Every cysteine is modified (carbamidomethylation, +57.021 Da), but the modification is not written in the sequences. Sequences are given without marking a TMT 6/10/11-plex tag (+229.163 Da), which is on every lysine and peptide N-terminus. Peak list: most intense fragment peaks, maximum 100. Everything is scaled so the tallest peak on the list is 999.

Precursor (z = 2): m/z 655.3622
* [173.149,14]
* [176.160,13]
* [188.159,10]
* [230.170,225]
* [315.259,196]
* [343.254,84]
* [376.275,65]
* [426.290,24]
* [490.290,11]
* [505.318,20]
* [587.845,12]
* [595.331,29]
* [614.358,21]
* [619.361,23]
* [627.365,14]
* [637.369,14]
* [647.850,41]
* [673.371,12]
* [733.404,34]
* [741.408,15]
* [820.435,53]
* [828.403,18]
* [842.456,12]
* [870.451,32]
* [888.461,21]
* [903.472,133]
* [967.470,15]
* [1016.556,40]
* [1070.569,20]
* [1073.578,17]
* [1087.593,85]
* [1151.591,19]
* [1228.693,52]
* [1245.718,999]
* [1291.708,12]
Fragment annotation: 230.170 (cleaved tag), 315.259 (a1), 343.254 (b1), 376.275 (y1), 426.290 (b2-CH4SO), 490.290 (b2), 505.318 (y2), 619.361 (y3), 627.365 (b4-CH4SO), 733.404 (y4), 741.408 (b5-CH4SO), 820.435 (y5), 870.451 (b6-CH4SO), 903.472 (y6-CH4SO), 967.470 (y6)
Best candidate: IM[+15.9949]SNNEK
Chance of being right: 99%
Molecular formula: C49[13C]8H98N12[15N]2O18S | Error: -1.1 ppm | Share of listed intensity explained: 39% | Cleavages seen: 6 of 6 | Protein: Probable uridylyltransferase SAV2171 (SAV2171, Q99S95) | Position in protein: 21-27 | Measured neutral mass: 1308.710 Da

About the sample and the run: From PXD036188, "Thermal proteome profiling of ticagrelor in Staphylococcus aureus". Taxon: Staphylococcus aureus. The peptides come from proteins digested with trypsin. Run on Q Exactive.